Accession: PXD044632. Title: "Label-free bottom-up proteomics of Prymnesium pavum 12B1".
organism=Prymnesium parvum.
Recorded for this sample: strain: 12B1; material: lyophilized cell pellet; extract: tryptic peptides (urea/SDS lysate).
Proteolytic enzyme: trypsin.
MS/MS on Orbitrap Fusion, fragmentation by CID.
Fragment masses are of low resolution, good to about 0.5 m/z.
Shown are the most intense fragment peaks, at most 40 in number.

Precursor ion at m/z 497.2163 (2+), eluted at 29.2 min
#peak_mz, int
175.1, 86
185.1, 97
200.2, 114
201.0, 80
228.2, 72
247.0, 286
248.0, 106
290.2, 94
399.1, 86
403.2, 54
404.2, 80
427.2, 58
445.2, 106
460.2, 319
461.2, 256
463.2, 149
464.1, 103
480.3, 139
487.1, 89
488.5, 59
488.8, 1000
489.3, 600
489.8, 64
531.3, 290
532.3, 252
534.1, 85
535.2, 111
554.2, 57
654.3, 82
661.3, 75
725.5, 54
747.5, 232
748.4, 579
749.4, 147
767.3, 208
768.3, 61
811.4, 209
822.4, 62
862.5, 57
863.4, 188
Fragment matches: 175.1 y1 +R, 290.2 y2 +D, 403.2 y3 +L, 460.2 y4 +G, 531.3 y5 +A, 747.5 y7 +SE, 862.5 y8 +D, 247.0 b2 +MD, 463.2 b4 +SE, 534.1 b5 +A, 445.2 b4-H2O, 488.5 precursor-H2O^2
Candidate: MDSEAGLDR
Reliability: 0.99
Calculated mass: 992.4233 Da
Error: -5.3 ppm
Share of listed intensity explained: 27%
Bonds covered: 7 of 8
Protein's organism: Prymnesium parvum